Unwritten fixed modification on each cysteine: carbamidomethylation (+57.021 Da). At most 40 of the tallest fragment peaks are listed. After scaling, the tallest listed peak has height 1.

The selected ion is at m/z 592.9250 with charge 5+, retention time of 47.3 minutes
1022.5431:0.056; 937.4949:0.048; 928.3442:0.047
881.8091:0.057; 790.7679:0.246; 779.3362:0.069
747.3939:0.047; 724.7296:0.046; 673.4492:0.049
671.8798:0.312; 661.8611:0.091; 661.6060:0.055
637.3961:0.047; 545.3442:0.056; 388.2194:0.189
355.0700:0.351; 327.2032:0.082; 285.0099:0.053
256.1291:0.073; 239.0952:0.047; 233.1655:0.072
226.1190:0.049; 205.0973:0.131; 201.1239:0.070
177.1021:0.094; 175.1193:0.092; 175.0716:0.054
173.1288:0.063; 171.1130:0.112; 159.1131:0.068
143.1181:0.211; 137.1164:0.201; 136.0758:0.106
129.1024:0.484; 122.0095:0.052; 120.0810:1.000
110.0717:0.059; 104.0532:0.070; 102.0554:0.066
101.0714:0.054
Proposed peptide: FGISSVPTKGLSSDNKPMVNLDKLKER
Chance of being right: 90%
Modified residues: none; Elemental formula: C129H218N36O41S; Theoretical neutral mass: 2959.5801 Da; Precursor error: +2.9 ppm; Matched intensity: 56%; Protein match: SAP domain-containing ribonucleoprotein (SARNP, P82979); Position in protein: 127-153; Organism: Homo sapiens; Measured neutral mass: 2959.589 Da
Peak annotations: 102.0554 E immonium, 104.0532 M immonium, 120.0810 F immonium, 143.1181 int GI-CO, 171.1130 int GI, 173.1288 int IS-CO, 175.0716 int SS, 175.1193 y1, 177.1021 a2, 201.1239 int IS, 205.0973 b2, 327.2032 int PTK, 545.3442 y4, 671.8798 y11++, 724.7296 y19+++, 790.7679 y21+++, 881.8091 y24+++, 937.4949 y16++, 1022.5431 y18++

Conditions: This one is from Homo sapiens. The proteins were cleaved with trypsin. Fragmentation was carried out by HCD.